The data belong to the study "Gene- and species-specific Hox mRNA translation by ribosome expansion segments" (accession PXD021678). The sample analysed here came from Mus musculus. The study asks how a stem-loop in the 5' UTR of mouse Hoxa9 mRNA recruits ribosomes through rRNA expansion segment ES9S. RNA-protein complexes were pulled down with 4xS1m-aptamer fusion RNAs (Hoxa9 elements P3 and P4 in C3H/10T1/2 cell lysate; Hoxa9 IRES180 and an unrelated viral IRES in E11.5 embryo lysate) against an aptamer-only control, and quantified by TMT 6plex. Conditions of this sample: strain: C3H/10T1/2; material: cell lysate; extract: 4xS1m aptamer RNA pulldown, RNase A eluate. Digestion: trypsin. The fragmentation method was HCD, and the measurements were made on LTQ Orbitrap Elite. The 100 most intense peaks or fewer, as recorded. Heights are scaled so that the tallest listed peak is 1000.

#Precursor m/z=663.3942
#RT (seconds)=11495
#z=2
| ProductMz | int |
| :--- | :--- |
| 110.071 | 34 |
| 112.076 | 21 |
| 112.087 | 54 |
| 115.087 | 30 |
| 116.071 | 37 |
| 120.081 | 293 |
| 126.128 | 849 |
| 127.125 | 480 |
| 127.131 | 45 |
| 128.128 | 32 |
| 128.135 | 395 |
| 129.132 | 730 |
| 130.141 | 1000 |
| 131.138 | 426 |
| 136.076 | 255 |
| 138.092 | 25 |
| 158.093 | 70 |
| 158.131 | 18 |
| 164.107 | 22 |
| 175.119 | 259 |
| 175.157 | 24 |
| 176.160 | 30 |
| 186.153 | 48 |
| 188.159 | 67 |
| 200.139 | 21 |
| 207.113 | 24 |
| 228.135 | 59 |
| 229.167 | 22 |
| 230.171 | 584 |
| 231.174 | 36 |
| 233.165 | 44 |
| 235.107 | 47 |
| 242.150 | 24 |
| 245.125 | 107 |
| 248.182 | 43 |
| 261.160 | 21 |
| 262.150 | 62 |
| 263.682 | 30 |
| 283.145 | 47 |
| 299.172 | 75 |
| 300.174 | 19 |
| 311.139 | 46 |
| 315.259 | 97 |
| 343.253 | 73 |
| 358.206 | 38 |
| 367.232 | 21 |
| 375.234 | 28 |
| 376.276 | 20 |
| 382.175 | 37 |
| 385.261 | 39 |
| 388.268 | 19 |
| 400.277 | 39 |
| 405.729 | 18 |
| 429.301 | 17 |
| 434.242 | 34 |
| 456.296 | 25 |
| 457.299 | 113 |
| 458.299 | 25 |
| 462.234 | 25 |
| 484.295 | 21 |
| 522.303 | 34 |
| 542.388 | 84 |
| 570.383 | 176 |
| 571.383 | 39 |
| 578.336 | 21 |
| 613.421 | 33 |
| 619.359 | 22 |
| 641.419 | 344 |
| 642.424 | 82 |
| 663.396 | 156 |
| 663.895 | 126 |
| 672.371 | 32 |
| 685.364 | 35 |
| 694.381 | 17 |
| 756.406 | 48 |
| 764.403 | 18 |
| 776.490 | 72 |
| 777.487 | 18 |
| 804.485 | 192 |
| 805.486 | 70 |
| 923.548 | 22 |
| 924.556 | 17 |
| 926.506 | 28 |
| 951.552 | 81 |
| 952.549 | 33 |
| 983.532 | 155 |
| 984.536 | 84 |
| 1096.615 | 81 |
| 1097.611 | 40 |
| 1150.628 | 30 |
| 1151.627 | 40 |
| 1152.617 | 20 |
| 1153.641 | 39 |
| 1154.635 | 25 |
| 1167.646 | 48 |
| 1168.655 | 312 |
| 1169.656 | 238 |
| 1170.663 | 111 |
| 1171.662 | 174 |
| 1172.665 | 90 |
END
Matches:
1. [TMT6plex]-LGGIAYFLSR (0.99)
Modified residues: a TMT 6/10/11-plex tag on the N-terminus
Theoretical neutral mass: 1324.7706 Da
Mass error: +2.4 ppm
Bonds covered: 9 of 9
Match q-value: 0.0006
Order not shown by the fragments: none
Annotated peaks:
* 130.141 = tag reporter
* 126.128 = tag reporter
* 129.132 = tag reporter
* 230.171 = cleaved tag
* 127.125 = tag reporter
* 131.138 = tag reporter
* 128.135 = tag reporter
* 641.419 = b5
* 120.081 = imm F
* 175.119 = y1
* 136.076 = imm Y
* 804.485 = b6
* 570.383 = b4
* 663.396 = precursor++
* 983.532 = y9
* 663.895 = precursor++ 13C
* 457.299 = b3
* 245.125 = y2-NH3
* 315.259 = a1
* 542.388 = a4
* 984.536 = y9 13C
* 642.424 = b5 13C
* 951.552 = b7
* 299.172 = GGIA internal
* 343.253 = b1
* 776.490 = a6
* 158.093 = y1-NH3
* 805.486 = b6 13C
* 262.150 = y2
* 228.135 = GGI internal
* 112.087 = imm R-NH3
* 756.406 = y6
* 235.107 = AY internal
* 283.145 = YF-CO internal
* 311.139 = YF internal
* 127.131 = tag reporter
* 233.165 = FL-CO internal
* 400.277 = b2
* 571.383 = b4 13C
* 358.206 = y3-NH3
* 382.175 = AYF internal
* 231.174 = cleaved tag 13C
* 685.364 = y5
* 522.303 = y4
* 952.549 = b7 13C
* 613.421 = a5
* 128.128 = tag reporter
* 375.234 = y3
* 926.506 = y8
* 458.299 = b3 13C
* 207.113 = AY-CO internal
* 242.150 = GIA internal
* 261.160 = FL internal
* 300.174 = GGIA internal 13C
* 777.487 = a6 13C
* 429.301 = a3